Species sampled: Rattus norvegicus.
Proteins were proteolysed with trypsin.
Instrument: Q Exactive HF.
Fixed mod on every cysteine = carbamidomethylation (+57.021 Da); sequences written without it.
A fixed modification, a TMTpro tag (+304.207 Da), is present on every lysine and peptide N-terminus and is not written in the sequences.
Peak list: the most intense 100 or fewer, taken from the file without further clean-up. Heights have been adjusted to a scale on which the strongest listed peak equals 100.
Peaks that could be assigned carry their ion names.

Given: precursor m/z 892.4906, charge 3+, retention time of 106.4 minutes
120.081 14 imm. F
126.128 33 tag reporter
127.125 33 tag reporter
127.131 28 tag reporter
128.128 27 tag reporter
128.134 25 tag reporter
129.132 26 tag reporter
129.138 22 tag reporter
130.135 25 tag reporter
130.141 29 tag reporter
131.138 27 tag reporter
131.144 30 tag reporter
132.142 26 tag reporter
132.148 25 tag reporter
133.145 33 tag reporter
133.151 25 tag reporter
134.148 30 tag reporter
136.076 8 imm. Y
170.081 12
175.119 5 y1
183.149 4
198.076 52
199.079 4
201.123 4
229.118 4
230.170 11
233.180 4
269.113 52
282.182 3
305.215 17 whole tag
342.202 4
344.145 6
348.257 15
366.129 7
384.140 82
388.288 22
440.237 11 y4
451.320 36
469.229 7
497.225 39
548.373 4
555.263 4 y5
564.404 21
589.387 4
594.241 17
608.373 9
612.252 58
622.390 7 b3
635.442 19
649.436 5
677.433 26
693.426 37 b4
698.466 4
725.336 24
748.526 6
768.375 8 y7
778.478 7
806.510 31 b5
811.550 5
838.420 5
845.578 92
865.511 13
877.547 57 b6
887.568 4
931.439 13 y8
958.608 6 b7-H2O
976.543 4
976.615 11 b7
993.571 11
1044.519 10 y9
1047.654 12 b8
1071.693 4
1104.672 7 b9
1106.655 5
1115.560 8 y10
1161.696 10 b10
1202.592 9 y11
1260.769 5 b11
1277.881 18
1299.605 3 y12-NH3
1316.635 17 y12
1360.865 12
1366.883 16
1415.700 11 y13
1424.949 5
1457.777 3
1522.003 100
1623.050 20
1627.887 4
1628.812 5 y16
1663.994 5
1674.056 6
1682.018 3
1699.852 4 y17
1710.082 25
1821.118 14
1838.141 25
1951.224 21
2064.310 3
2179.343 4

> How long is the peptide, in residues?
A total of 24 residues.

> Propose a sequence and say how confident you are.
FGLALAVAGGVVNSALYNVDAGHR
Reliability: 99%

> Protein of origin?
Prohibitin 1 (Phb1, P67779), residues 12 to 35.

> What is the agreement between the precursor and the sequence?
-0.6 ppm, based on a calculated m/z of 892.4911.

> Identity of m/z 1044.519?
Assignment for m/z 1044.519: y9, i.e. the last 9 residues (LYNVDAGHR), charge 1+.

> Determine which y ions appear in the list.
y1, y4, y5, y7, y8, y9, y10, y11, y12, y13, y16 and y17.